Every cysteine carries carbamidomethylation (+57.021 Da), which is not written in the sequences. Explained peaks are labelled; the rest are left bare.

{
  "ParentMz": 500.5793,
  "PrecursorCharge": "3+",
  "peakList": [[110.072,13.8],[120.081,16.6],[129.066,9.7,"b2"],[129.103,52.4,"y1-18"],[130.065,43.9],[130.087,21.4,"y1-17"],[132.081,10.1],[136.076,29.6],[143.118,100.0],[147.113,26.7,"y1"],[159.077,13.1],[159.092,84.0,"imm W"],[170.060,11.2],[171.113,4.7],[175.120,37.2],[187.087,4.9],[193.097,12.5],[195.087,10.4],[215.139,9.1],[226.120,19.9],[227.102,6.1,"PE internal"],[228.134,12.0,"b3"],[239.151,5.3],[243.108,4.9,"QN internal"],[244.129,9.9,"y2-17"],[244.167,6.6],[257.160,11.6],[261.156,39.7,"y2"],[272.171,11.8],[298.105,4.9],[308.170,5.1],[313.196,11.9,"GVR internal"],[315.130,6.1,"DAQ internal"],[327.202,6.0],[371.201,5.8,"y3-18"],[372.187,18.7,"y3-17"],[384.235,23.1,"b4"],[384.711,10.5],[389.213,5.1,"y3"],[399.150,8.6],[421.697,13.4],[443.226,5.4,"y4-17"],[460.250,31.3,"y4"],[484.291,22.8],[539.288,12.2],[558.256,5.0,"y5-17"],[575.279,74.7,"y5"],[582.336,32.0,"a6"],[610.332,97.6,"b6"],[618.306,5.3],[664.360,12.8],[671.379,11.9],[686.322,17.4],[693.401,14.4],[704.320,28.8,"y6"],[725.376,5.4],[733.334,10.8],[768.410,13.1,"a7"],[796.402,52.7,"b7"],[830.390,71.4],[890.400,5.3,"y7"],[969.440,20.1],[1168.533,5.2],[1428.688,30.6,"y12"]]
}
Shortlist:
1) AGVRPEWEDAQNK (0.99)
Modifications: none; Mass error: -0.3 ppm; Protein match: Eukaryotic translation initiation factor 4E-1 (BJF96_g1116, A0A2J8D216); Protein's organism: Verticillium dahliae; Observed mass: 1498.716 Da

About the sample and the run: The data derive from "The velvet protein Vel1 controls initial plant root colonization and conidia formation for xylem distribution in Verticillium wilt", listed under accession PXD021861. Material from Verticillium dahliae JR2 was analysed. Sample conditions: strain: JR2; material: mycelium; medium: potato dextrose medium; time: 72 h growth; extract: GFP-Trap affinity pull-down. Protease: trypsin. Which instrument? Q Exactive HF. Peaks come from MaxQuant's processed lists, in which most multiply charged fragments are given as 1+.